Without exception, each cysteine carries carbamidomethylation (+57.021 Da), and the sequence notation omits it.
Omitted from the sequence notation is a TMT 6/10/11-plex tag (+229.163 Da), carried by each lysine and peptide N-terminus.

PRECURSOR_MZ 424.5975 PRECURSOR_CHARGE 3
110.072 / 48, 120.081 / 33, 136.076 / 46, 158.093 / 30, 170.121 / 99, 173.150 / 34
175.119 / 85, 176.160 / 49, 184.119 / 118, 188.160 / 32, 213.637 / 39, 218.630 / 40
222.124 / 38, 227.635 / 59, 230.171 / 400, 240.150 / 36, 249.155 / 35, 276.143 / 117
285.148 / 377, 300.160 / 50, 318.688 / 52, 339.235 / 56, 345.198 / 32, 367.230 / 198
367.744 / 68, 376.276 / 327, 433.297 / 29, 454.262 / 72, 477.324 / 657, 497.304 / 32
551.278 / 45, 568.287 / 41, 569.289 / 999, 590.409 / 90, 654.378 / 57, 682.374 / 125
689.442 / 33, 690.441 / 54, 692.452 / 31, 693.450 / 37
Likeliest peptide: HSDLITK (almost certain, 99%)
Modified residues: only the fixed ones
Calculated mass: 1270.7651 Da
Precursor mass error: +4.4 ppm
Matched intensity: 79%
From protein: Acetyl-CoA carboxylase 2 (Acacb, E9Q4Z2)
Position in protein: 1538-1544
Taxon: Mus musculus
Observed mass: 1270.771 Da
Interpreted peaks: 110.072 (immonium H), 184.119 (b1^2), 218.630 (b2-18^2), 227.635 (b2^2), 230.171 (tag ion), 276.143 (b3-18^2), 285.148 (b3^2), 339.235 (a1), 367.230 (b1), 376.276 (y1), 454.262 (b2), 477.324 (y2), 551.278 (b3-18), 569.289 (b3), 590.409 (y3), 654.378 (a4), 682.374 (b4)

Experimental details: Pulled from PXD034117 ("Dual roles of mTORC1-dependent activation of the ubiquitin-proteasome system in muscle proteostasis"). Biological source: Mus musculus. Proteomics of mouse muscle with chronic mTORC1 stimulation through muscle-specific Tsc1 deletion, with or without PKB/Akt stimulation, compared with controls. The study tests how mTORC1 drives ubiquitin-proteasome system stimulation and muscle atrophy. Conditions of this sample: material: skeletal muscle. Proteolysis was carried out with trypsin. Instrument of acquisition: Q Exactive HF.